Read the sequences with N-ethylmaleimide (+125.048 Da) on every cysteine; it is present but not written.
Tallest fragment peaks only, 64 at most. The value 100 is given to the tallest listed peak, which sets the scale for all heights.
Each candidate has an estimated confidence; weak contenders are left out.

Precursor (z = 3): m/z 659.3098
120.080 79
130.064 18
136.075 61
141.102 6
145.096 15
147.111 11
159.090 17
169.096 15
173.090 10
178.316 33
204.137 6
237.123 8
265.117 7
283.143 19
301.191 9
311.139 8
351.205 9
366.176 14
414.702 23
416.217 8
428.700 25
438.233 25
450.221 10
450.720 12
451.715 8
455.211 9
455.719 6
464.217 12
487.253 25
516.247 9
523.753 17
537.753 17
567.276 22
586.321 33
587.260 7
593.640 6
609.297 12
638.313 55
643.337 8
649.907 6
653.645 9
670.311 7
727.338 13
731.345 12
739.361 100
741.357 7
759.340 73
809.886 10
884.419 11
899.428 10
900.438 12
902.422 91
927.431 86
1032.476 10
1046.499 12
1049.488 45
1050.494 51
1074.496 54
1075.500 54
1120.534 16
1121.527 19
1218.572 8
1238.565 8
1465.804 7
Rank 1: TADREWPAFYTAESGFK
Posterior probability: 99%
Alternative assignments: -
Molecular formula: C91H126N22O28 | Precursor error: -1.8 ppm | Intensity explained: 77% | Observed mass: 1974.908 Da | Residues whose order the peaks leave open: T1-A2, D3-W6, G15-F16
Fragment assignments: [(147.11, "y1"), (351.21, "y3"), (438.23, "y4"), (567.28, "y5"), (638.31, "y6"), (739.36, "y7"), (902.42, "y8"), (451.72, "y8 2+"), (1049.49, "y9"), (1120.53, "y10"), (609.30, "y11 2+"), (173.09, "b2"), (759.34, "b6"), (428.70, "b7 2+"), (927.43, "b8"), (464.22, "b8 2+"), (1074.50, "b9"), (537.75, "b9 2+"), (884.42, "y8-H2O"), (1032.48, "y9-NH3"), (516.25, "y9-H2O 2+"), (455.21, "b8-H2O 2+"), (145.10, "a2"), (731.35, "a6"), (899.43, "a8"), (1046.50, "a9"), (141.10, "int. PA-CO"), (169.10, "int. PA"), (237.12, "int. YT-CO"), (265.12, "int. YT"), (283.14, "int. FY-CO"), (311.14, "int. FY"), (587.26, "int. DREW"), (120.08, "imm. F"), (136.08, "imm. Y"), (159.09, "imm. W"), (1050.49, "y9 13C"), (1075.50, "b9 13C")]

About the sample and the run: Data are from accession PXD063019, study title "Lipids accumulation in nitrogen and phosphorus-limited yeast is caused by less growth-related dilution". The study covers Yarrowia lipolytica and Rhodotorula toruloides. Sample conditions: strain: IFO0880; material: cells; method: label-free data-dependent acquisition, Orbitrap Fusion Lumos. Protease: trypsin. The experiment used HCD for fragmentation.